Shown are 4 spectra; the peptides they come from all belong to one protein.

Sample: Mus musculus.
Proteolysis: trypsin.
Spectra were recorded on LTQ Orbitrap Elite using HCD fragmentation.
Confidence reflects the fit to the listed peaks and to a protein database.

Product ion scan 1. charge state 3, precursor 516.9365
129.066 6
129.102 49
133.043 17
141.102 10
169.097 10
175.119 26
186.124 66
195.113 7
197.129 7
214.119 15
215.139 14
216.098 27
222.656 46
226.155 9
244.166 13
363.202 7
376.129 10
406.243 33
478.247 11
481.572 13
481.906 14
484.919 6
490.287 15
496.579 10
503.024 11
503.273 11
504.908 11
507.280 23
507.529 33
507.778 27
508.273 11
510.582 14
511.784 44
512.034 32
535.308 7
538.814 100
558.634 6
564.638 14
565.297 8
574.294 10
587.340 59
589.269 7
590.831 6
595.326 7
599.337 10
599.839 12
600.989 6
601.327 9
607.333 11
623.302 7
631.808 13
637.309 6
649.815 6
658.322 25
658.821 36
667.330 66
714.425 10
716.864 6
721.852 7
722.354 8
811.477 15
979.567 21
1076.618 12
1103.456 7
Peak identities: 133.043 is C(cam) immonium; 175.119 is y1; 216.098 is b2; 363.202 is internal PPPA; 376.129 is b3; 406.243 is y7^2+; 490.287 is y9^2+; 538.814 is y10^2+; 587.340 is y11^2+; 714.425 is y6; 811.477 is y7; 979.567 is y9; 1076.618 is y10
Proposed peptides: {"TNC(cam)PPPAPPKTVNR": "very strong"}

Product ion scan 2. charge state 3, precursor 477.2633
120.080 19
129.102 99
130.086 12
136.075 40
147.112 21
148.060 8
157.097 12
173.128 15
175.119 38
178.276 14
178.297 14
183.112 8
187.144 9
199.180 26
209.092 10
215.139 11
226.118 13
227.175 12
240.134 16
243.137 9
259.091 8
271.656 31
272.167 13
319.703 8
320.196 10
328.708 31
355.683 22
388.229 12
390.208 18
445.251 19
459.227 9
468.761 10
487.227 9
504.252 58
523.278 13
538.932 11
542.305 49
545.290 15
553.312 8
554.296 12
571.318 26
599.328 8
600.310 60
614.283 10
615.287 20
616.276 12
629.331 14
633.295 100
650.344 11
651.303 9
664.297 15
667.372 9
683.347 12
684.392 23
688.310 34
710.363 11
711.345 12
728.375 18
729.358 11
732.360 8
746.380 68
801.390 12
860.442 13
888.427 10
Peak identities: 175.119 is y1; 390.208 is y3; 487.227 is y4-NH3; 504.252 is y4; 553.312 is b5-H2O; 554.296 is b5-NH3; 571.318 is b5; 615.287 is y5-H2O; 633.295 is y5; 667.372 is b6-NH3; 728.375 is y6-H2O; 729.358 is y6-NH3; 746.380 is y6
Proposed peptides: {"LNKNTLLENSQR": "very strong"}

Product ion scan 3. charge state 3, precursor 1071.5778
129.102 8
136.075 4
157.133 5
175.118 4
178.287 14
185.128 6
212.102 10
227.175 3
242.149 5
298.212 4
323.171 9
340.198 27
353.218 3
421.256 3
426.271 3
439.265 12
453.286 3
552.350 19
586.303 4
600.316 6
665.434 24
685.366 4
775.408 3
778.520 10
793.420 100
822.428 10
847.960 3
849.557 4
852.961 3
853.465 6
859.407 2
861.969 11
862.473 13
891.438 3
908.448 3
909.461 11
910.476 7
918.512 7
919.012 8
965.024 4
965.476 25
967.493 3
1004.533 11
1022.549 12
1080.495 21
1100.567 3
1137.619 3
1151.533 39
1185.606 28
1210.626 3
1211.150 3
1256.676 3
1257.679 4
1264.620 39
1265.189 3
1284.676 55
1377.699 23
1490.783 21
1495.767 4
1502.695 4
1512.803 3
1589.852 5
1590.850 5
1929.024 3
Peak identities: 136.075 is Y immonium; 157.133 is a2; 175.118 is y1; 185.128 is b2; 212.102 is internal PN; 227.175 is internal LL; 242.149 is internal LQ; 298.212 is b3; 340.198 is internal PNK; 426.271 is b4; 439.265 is internal VPNK; 552.350 is internal PNKVL; 586.303 is b5; 665.434 is internal PNKVLI; 685.366 is b6; 775.408 is y7-H2O; 793.420 is y7; 822.428 is b7; 852.961 is b15-H2O^2+; 853.465 is b15-NH3^2+; 861.969 is b15^2+; 862.473 is b15^2+ iso1; 908.448 is y8; 909.461 is b8; 918.512 is b16^2+; 919.012 is b16^2+ iso1; 965.024 is y18^2+; 965.476 is y9; 1004.533 is b9-H2O; 1022.549 is b9; 1080.495 is y10; 1151.533 is y11; 1185.606 is b10; 1256.676 is a11; 1257.679 is a11 iso1; 1264.620 is y12; 1284.676 is b11; 1377.699 is y13; 1490.783 is y14; 1495.767 is b13; 1589.852 is y15; 1590.850 is y15 iso1
Proposed peptides: {"ALLQC(cam)VHSIYVPNKVLILADGDPSSFLSR": "very strong"}

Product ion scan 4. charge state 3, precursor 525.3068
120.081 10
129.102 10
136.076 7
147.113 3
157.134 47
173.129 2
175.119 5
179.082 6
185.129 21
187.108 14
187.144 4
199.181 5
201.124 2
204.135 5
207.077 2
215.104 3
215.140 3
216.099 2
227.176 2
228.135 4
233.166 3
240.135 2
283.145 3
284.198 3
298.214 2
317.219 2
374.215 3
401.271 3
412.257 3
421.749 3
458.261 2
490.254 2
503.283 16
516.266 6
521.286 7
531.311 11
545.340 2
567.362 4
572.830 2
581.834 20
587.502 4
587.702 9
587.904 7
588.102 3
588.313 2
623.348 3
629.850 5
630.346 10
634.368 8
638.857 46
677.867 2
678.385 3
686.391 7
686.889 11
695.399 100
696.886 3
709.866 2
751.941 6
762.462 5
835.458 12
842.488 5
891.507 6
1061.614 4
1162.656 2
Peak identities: 120.081 is F immonium; 157.134 is a2; 175.119 is y1; 185.129 is b2; 199.181 is internal LL-CO; 216.099 is internal NT; 227.176 is internal LL; 228.135 is internal LN; 298.214 is b3; 374.215 is y3; 412.257 is b4; 521.286 is y4; 531.311 is y9^2+; 572.830 is y10-H2O^2+; 581.834 is y10^2+; 629.850 is y11-H2O^2+; 630.346 is y11-NH3^2+; 634.368 is y5; 638.857 is y11^2+; 686.391 is y12-H2O^2+; 686.889 is y12-NH3^2+; 695.399 is y12^2+; 751.941 is y13^2+; 762.462 is y6; 891.507 is y7; 1061.614 is y9; 1162.656 is y10
Proposed peptides: {"ALLNTGLEKLFQAR": "very strong"}

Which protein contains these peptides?
Spermatogenesis-associated protein 20 (Spata20, Q80YT5).

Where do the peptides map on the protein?
TNCPPPAPPKTVNR (55-68), LNKNTLLENSQR (211-222), ALLNTGLEKLFQAR (483-496), ALLQCVHSIYVPNKVLILADGDPSSFLSR (721-749).

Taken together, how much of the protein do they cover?
69 out of 790 residues (9%).